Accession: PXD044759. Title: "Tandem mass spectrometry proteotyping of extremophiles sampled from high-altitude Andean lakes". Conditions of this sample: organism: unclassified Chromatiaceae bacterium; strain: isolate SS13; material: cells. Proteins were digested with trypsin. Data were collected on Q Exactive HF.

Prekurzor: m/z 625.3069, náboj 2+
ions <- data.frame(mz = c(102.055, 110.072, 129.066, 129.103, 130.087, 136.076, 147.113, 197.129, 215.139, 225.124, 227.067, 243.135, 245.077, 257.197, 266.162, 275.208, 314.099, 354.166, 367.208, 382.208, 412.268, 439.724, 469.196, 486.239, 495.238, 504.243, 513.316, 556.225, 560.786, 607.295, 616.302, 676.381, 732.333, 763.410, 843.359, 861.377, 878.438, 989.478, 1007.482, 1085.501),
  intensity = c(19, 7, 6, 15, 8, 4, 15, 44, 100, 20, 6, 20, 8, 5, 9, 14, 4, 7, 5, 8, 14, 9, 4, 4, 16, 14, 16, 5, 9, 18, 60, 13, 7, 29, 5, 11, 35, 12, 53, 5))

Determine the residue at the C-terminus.
K = lysine.

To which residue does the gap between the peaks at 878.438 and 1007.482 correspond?
gap=129.044; residue=glutamate (E); residue mass=129.043

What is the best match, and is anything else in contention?
EIEDSYTHKK 99%

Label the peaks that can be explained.
a1+ (102.055), immonium H (110.072), y1-H2O+ (129.103), y1-NH3+ (130.087), immonium Y (136.076), y1+ (147.113), a2+ (215.139), b2-H2O+ (225.124), internal ED-H2O (227.067), b2+ (243.135), internal ED (245.077), y2-H2O+ (257.197), internal HK (266.162), y2+ (275.208), b3-H2O+ (354.166), internal THK (367.208), y6++ (382.208), y3+ (412.268), y7++ (439.724), b4-H2O+ (469.196), y8-H2O++ (495.238), y8++ (504.243), y4+ (513.316), b5-H2O+ (556.225), y9++ (560.786), p-H2O++ (616.302), y5+ (676.381), y6+ (763.410), y7+ (878.438), y8-H2O+ (989.478), y8+ (1007.482), b9-H2O+ (1085.501)

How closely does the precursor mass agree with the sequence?
Error in ppm: +0.5 (calculated m/z 625.3066).

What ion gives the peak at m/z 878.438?
That's y7+ at m/z 878.438, in other words the last 7 residues (DSYTHKK), charge 1+.

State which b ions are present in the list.
b2.